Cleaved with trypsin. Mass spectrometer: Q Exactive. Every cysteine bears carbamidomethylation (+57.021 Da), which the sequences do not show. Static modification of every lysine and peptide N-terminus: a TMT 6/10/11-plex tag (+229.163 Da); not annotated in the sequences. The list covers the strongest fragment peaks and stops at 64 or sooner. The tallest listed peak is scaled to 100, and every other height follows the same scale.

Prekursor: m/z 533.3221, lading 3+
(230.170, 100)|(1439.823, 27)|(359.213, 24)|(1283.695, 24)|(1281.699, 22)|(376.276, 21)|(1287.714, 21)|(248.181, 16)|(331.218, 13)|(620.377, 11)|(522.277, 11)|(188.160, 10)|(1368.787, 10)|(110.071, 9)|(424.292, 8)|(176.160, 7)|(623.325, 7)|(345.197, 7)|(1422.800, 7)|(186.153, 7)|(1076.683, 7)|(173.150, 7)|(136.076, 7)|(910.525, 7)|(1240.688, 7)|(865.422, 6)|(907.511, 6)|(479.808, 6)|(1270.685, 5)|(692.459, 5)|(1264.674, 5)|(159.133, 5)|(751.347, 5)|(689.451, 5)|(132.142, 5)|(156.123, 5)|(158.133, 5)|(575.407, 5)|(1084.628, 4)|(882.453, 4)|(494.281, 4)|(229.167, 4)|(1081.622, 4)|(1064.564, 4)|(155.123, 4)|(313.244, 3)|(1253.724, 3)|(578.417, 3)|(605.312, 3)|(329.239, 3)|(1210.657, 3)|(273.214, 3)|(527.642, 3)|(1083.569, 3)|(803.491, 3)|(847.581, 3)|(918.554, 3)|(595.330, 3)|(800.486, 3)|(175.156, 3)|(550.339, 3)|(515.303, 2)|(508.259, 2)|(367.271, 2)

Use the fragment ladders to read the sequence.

The precursor sits at m/z 533.3221 with charge 3+, so the neutral mass is 1596.944 Da.

y series, read from the C-terminus, beginning at water plus a proton (19.018):
y1 376.276: +357.258 = K(+229.16)
y3 847.581: +471.305 = perhaps K(+229.16) + N (order unknown)
y5 1076.683: +229.102 = perhaps Q + T (order unknown)
Final y -> MH+: 521.27 = perhaps E + Y, after taking off the terminal +229.16 (order unknown)

b series (read from the N-terminus; start 1.007, a proton):
b1 359.213: +358.206 = E with the terminal +229.16
b2 522.277: +163.064 = Y
b3 623.325: +101.048 = T
b5 865.422: +242.097 = perhaps N + Q (order unknown)
MH+ - H2O - last b ion: 714.52 = possibly K(+229.16) + K(+229.16)

The complement of y 847.581 lies 128.05 from b 623.325: Q
The complement of y 847.581 lies 114.04 from b 865.422: N
The complement of y 376.276 lies 357.26 from b 865.422: K(+229.16)

The matching sequence is EYTQNKK, which has a calculated mass of 1596.944 Da.

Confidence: 99%
Identified fragments: 230.170 (intact tag) | 359.213 (b1+) | 376.276 (y1+) | 331.218 (a1+) | 620.377 (y6++) | 522.277 (b2+) | 424.292 (y3++) | 623.325 (b3+) | 1076.683 (y5+) | 136.076 (Imm-Y) | 865.422 (b5+) | 479.808 (y4-NH3++) | 494.281 (a2+) | 605.312 (b3-H2O+) | 527.642 (parent-NH3+++) | 847.581 (y3+) | 595.330 (a3+) | 367.271 (y2++)